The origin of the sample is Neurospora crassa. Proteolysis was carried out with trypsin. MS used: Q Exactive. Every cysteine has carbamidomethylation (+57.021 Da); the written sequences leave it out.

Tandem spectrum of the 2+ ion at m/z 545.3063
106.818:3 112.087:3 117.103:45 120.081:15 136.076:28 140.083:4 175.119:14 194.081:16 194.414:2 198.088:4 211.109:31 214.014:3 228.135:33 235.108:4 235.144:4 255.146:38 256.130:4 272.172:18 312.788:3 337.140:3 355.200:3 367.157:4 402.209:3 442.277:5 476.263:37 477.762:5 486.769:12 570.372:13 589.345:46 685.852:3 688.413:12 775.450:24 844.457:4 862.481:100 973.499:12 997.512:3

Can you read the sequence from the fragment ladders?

Precursor at m/z 545.3063 and 2+, hence neutral mass 1088.598 Da.

Start at 19.018 (water plus a proton) and follow the y series from the C-terminus:
y1 175.119: +156.101 = R
y2 272.172: +97.053 = P
y4 476.263: +204.091 = a gap that fits F + G (order open)
y5 589.345: +113.082 = L/I
y6 688.413: +99.068 = V
y7 775.450: +87.037 = S
y8 862.481: +87.031 = S
Going from the last y ion to the whole peptide (MH+): 227.12 = a gap that fits A + R, or L/I + N, or Q + V (order open)

Partial sequence: <gap 227.12>SSVL<gap 204.091>PR. Leu and Ile weigh the same, so both are written L.

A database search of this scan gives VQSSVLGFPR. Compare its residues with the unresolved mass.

227.12: VQ, 227.127 by calculation
204.091: GF, 204.090 by calculation
The peptide's calculated mass is 1088.598 Da.

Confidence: high
Fragment matches: 112.09: imm(R-17), 120.08: imm(F), 175.12: y1, 211.11: b2-17, 228.14: b2, 255.15: y2-17, 272.17: y2, 476.26: y4, 486.77: y9-18^2, 589.35: y5, 688.41: y6, 775.45: y7, 862.48: y8